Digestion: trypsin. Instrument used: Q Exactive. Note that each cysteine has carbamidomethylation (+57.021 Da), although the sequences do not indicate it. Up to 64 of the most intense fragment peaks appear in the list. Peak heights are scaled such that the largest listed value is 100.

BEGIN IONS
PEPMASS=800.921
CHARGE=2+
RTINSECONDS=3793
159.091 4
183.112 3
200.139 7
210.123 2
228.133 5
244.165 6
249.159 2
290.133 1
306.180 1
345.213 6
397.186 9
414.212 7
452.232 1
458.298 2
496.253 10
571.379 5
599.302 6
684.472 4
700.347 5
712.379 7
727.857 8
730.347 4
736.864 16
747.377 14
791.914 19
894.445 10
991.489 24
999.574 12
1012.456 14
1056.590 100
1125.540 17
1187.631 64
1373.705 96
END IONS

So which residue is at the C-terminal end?
Lysine (K)

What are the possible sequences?
* QVWMGGEELILTPK | 99%

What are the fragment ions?
mz,ion
159.09,Imm-W
200.14,a2
210.12,b2-H2O
228.13,b2
244.17,y2
345.21,y3
397.19,b3-NH3
414.21,b3
458.30,y4
571.38,y5
791.91,precursor-H2O²⁺
999.57,y9
1012.46,b9-H2O
1056.59,y10
1125.54,b10-H2O
1187.63,y11
1373.71,y12